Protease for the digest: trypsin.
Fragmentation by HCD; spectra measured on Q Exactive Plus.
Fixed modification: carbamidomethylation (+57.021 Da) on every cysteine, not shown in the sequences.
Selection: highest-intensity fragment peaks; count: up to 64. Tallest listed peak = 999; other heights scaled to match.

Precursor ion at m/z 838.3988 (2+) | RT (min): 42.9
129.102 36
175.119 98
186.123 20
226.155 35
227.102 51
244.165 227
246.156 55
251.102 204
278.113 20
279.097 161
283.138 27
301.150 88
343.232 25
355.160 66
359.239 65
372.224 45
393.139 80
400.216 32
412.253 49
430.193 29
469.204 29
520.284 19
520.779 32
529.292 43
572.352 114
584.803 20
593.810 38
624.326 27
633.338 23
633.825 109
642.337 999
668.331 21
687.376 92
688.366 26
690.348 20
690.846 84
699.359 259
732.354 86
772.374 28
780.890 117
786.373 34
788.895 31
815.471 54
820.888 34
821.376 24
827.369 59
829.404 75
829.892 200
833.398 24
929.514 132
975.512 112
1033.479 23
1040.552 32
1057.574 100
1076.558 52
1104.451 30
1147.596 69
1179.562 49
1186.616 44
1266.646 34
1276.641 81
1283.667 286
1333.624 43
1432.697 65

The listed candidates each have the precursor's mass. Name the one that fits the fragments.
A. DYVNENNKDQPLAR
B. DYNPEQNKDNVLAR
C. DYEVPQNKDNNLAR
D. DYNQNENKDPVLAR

B = DYNPEQNKDNVLAR. Compare the matched b and y ions: 6 for A, 18 for B, 6 for C and 9 for D.

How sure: fairly high
Labelled peaks: 175.119: y1, 227.102: internal-PE, 246.156: y2, 251.102: a2, 278.113: internal-YN, 279.097: b2, 355.160: internal-PEQ, 359.239: y3, 393.139: b3, 469.204: internal-NPEQ, 520.284: y9-H2O²⁺, 520.779: y9-NH3²⁺, 529.292: y9²⁺, 572.352: y5, 584.803: y10-H2O²⁺, 593.810: y10²⁺, 633.338: y11-H2O²⁺, 633.825: y11-NH3²⁺, 642.337: y11²⁺, 687.376: y6, 690.348: y12-H2O²⁺, 690.846: y12-NH3²⁺, 699.359: y12²⁺, 772.374: y13-NH3²⁺, 780.890: y13²⁺, 815.471: y7, 829.404: precursor-H2O²⁺, 829.892: precursor-NH3²⁺, 929.514: y8, 1040.552: y9-NH3, 1057.574: y9, 1104.451: b9, 1186.616: y10, 1266.646: y11-NH3, 1283.667: y11
Further peaks fit a co-eluting peptide: VSNVEATPYKEDVPK/2 at m/z 838.43, with 244.165: y2, 301.150: b3, 343.232: y3, 400.216: b4, 975.512: y8, 1076.558: y9, 1147.596: y10, 1276.641: y11, 1333.624: b12, 1432.697: b13